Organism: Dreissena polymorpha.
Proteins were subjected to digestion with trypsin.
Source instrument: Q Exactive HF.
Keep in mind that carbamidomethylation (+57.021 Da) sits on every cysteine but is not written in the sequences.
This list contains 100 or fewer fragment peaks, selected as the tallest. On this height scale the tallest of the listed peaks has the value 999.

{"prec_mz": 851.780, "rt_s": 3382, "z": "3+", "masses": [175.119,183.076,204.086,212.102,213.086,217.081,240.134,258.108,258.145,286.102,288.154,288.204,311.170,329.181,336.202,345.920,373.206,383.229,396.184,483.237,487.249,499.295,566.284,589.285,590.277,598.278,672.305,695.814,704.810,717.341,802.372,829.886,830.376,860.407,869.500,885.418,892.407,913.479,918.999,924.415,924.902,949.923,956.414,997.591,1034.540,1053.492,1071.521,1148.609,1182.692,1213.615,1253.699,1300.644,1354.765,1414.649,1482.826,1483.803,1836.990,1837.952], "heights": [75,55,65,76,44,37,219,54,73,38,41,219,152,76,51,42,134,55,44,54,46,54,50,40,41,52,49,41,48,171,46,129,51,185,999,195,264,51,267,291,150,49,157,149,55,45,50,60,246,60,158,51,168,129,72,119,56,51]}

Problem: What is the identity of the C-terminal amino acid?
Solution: Residue: arginine (R).

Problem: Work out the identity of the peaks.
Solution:
175.12 → y1
217.08 → internal ES
240.13 → b2-H2O
258.15 → b2
483.24 → internal PAWQ
487.25 → b5
499.30 → y8++
717.34 → b7
869.50 → y7
885.42 → b9
919.00 → y16++
997.59 → y8
1053.49 → b10-H2O
1071.52 → b10
1148.61 → y21++
1182.69 → y10
1253.70 → y11
1354.77 → y12
1482.83 → y13
1836.99 → y16

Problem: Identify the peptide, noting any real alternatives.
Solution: KESAATEPAWQTAGQKPGLQIWR (98%)

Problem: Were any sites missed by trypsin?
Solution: 1 (after K1).

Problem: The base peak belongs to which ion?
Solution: The ion observed at m/z 869.500 is y7. It represents the last 7 residues (PGLQIWR), charge 1+.

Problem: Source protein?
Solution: Actin-modulator (DPMN_122645, A0A9D4JQR6), residues 29 to 51; number of other genes with the same peptide: 1.